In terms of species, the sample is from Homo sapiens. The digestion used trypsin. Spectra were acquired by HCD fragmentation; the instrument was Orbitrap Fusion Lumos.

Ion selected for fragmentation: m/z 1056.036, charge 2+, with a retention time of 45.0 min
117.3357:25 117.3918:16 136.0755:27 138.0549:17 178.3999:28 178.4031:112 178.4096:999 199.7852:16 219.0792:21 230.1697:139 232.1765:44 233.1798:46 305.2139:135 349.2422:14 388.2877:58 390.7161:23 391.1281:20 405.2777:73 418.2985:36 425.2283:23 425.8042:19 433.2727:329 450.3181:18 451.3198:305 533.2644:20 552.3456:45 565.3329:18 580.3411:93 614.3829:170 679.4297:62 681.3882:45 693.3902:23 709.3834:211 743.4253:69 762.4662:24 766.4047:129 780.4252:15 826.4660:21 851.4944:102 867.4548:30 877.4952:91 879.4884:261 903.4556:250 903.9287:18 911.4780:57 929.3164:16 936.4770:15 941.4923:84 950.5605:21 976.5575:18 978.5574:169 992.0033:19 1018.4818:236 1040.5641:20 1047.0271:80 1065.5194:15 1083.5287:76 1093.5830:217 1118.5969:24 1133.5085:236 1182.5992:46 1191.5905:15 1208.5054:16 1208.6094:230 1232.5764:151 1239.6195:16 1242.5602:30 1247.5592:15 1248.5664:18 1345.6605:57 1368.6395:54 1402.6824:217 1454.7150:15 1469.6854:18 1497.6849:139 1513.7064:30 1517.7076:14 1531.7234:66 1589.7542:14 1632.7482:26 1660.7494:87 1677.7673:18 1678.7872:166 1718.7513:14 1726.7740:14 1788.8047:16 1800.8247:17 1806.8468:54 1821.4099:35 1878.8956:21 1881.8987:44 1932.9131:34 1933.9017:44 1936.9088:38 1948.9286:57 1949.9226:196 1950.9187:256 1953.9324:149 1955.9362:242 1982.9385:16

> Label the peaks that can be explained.
y1 at 451.3198; y2 at 614.3829; y3 at 743.4253; y4 at 903.4556; y5 at 1018.4818; y6 at 1133.5085; y7 at 1232.5764; y8 at 1345.6605; y9 at 1402.6824; y10 at 1531.7234; y11 at 1678.7872; b1 at 433.2727; b2 at 580.3411; b3 at 709.3834; b4 at 766.4047; b5 at 879.4884; b6 at 978.5574; b7 at 1093.5830; b8 at 1208.6094; b9 at 1368.6395; b10 at 1497.6849; b11 at 1660.7494; y10-H2O at 1513.7064; b8-NH3 at 1191.5905; a1 at 405.2777; a2 at 552.3456; a3 at 681.3882; a5 at 851.4944; a6 at 950.5605; a10 at 1469.6854; a11 at 1632.7482; parent-H2O++ at 1047.0271; imm. Y at 136.0755; tag ion at 305.2139

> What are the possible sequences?
[TMTpro]-QFEGLVDDC[Carbamidomethyl]EYK[TMTpro] [0.99]

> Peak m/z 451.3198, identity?
mz=451.3198; ion=y1; description=the last residue (K), charge 1+

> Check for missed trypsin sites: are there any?
Missed cleavages: none.

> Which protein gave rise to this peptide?
Disks large-associated protein 5 (DLGAP5, Q15398), residues 484 to 495.